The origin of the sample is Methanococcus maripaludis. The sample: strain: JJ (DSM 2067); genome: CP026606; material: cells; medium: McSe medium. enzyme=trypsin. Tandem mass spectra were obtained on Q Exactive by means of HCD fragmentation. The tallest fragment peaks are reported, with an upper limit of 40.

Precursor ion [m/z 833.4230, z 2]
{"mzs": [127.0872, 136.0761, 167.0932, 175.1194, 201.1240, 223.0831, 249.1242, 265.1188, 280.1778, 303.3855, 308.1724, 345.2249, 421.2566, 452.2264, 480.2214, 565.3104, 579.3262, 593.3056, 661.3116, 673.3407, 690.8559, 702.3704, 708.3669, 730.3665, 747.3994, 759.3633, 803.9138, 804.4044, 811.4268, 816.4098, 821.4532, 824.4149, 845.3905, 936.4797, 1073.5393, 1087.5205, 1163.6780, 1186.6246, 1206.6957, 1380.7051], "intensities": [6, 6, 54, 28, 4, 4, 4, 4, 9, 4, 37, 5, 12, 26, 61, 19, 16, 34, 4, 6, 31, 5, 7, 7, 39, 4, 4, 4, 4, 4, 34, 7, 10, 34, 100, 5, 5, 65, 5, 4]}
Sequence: GDIH(cam)LHDLEYAAVR (highly likely)
Error: +2.6 ppm
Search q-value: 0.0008
Measured neutral mass: 1664.831 Da
Residues the ladder does not order: G1-D2, Y10-A11, A12-V13
Labelled peaks:
1073.5393 → y9
1186.6246 → y10
480.2214 → b4
747.3994 → y12^2
308.1724 → IH(cam) internal
593.3056 → b5
936.4797 → y8
821.4532 → y7
690.8559 → y11^2
175.1194 → y1
452.2264 → a4
565.3104 → a5
579.3262 → y5
421.2566 → IH(cam)L internal
845.3905 → b7
280.1778 → IH(cam)-CO internal
730.3665 → b6
824.4149 → parent-H2O^2
708.3669 → y6
136.0761 → imm. Y
345.2249 → y3
1087.5205 → b9
702.3704 → a6
1380.7051 → y11
661.3116 → b11^2